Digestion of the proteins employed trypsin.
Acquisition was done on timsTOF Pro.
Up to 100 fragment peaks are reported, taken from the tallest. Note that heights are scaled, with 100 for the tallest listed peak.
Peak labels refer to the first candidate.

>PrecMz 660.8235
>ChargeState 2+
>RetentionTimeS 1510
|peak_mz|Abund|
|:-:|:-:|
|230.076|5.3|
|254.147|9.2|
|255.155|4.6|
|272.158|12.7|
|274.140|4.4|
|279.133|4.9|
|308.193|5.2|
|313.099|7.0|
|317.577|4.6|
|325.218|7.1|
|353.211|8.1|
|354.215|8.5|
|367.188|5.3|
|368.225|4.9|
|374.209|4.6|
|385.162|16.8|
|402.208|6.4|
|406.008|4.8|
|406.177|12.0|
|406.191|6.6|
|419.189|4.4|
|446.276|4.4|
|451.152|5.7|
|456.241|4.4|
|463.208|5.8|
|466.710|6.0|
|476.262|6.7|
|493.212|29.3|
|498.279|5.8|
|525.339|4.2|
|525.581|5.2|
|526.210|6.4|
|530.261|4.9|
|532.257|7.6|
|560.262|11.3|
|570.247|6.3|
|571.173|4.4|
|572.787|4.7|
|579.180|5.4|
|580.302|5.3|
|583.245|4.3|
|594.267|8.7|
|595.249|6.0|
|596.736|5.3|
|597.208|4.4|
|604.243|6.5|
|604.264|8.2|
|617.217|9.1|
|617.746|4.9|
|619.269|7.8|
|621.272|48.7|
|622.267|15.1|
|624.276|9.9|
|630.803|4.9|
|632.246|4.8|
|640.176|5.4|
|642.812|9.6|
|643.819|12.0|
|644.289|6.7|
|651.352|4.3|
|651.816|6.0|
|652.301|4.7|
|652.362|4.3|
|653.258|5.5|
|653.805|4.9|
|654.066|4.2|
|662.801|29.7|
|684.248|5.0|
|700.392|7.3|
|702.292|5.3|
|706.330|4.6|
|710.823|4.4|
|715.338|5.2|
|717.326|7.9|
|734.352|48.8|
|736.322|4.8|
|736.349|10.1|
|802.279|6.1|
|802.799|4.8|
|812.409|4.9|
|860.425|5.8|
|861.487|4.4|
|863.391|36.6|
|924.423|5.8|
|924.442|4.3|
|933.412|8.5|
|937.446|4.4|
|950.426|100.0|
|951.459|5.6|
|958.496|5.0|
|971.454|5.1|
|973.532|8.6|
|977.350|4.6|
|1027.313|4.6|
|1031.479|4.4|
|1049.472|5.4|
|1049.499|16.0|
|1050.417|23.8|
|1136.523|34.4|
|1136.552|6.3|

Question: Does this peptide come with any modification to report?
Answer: Yes, namely carbamidomethylation on C11.

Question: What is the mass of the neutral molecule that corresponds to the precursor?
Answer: 1319.632 Da, found by subtracting 1.00728 from the m/z and multiplying the difference by 2.

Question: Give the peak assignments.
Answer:
254.147 → b3-H2O
272.158 → b3
353.211 → b4-H2O
406.191 → y3
466.710 → y8-H2O(2+)
493.212 → y4
560.262 → y10-NH3(2+)
604.243 → y5-NH3
621.272 → y5
651.816 → prec-H2O(2+)
652.301 → prec-NH3(2+)
700.392 → b7
717.326 → y6-NH3
734.352 → y6
863.391 → y7
933.412 → y8-NH3
950.426 → y8
1031.479 → y9-H2O
1049.499 → y9
1136.523 → y10

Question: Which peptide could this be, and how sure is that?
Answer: ALSVSELQSAC(cam)R - very strong

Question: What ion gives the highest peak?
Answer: m/z 950.426 corresponds to y8, i.e. the last 8 residues (SELQSACR), charge 1+.

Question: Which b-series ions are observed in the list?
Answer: b3 and b7.